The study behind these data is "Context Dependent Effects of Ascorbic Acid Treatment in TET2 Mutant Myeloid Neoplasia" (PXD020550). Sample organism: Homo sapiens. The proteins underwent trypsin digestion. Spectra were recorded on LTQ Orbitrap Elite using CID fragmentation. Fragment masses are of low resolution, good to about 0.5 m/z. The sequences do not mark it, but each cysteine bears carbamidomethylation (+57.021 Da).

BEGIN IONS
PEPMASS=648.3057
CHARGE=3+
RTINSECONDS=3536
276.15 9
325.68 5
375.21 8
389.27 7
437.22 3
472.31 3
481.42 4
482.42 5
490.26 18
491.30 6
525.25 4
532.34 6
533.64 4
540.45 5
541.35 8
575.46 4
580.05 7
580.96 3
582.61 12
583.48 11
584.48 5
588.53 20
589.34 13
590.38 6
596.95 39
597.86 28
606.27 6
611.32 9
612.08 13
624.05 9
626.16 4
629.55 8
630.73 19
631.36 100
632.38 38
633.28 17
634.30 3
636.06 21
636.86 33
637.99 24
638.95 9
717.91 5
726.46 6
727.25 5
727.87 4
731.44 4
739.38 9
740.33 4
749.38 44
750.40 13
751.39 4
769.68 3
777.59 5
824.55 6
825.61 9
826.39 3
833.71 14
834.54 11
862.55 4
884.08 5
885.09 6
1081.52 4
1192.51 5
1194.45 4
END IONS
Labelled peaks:
  276.15 y_2
  325.68 y_5++
  375.21 y_6++
  389.27 y_3
  472.31 y_4-H2O
  490.26 y_4
  491.30 y_4 iso1
  541.35 b_10++
  611.32 b_5
  731.44 y_6-H2O
  739.38 b_6
  740.33 b_6 iso1
  749.38 y_6
  750.40 y_6 iso1
  825.61 b_15-H2O++
  862.55 y_7
  885.09 b_16++
  1081.52 b_10
  1194.45 b_11
Peptide candidates: {"DLHNMQN[-17.0265]GSTLVCTLTR": "55%", "DLHNMQ[-17.0265]NGSTLVCTLTR": "10%", "DLHN[-17.0265]MQNGSTLVCTLTR": "5%"}
Neutral mass: 1941.895 Da